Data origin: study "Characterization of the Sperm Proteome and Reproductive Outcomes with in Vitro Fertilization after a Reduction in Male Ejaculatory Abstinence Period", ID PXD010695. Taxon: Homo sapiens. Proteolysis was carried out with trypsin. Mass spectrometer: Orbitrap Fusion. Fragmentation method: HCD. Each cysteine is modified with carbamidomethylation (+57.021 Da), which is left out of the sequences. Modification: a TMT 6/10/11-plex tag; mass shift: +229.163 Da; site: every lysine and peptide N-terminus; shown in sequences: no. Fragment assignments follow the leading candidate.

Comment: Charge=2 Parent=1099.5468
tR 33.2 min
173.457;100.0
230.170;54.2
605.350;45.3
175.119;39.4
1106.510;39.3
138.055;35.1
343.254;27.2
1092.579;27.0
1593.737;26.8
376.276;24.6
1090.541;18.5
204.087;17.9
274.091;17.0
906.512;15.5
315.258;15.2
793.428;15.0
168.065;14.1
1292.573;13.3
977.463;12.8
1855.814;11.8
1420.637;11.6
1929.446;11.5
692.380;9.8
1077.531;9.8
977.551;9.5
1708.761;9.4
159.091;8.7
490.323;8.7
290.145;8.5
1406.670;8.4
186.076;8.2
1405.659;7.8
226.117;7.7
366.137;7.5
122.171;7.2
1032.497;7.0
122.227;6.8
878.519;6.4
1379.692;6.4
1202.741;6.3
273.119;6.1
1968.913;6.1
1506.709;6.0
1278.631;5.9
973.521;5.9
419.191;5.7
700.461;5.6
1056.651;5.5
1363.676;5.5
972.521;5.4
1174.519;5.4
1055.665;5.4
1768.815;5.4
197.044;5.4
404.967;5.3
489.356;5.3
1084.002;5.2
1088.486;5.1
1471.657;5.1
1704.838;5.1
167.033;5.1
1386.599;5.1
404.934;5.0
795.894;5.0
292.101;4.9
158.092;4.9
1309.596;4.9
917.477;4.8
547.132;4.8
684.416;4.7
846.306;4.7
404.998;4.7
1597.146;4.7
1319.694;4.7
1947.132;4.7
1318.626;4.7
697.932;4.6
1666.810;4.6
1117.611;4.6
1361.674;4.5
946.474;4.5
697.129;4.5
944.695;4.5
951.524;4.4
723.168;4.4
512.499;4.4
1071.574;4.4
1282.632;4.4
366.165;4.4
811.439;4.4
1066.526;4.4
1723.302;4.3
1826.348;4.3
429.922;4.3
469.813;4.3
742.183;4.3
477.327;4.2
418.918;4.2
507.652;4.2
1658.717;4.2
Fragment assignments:
175.119,y1 +R
290.145,y2 +D
419.191,y3 +E
977.463,y8
1106.510,y9 +E
1292.573,y11 +AD
1405.659,y12 +I
1506.709,y13 +T
1593.737,y14 +S
1708.761,y15 +D
1855.814,y16 +F
343.254,b1 +L
490.323,b2 +F
605.350,b3 +D
692.380,b4 +S
793.428,b5 +T
906.512,b6 +I
977.551,b7 +A
1092.579,b8 +D
1278.631,b10 +EG
1379.692,b11 +T
1666.810,b13 +WT
158.092,y1-NH3
273.119,y2-NH3
1088.486,y9-H2O
1361.674,b11-H2O
315.258,a1
878.519,a6
1090.541,precursor-H2O++
159.091,W immonium
230.170,whole tag
1406.670,y12 iso1
Top candidate: LFDSTIADEGTWTLEDR (confidence 99%)
Calculated monoisotopic mass: 2197.0742 Da | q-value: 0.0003 | Protein: NudC domain-containing protein 2 (NUDCD2, Q8WVJ2) | Protein positions: 66-82 | Species: Homo sapiens | Precursor neutral mass: 2197.079 Da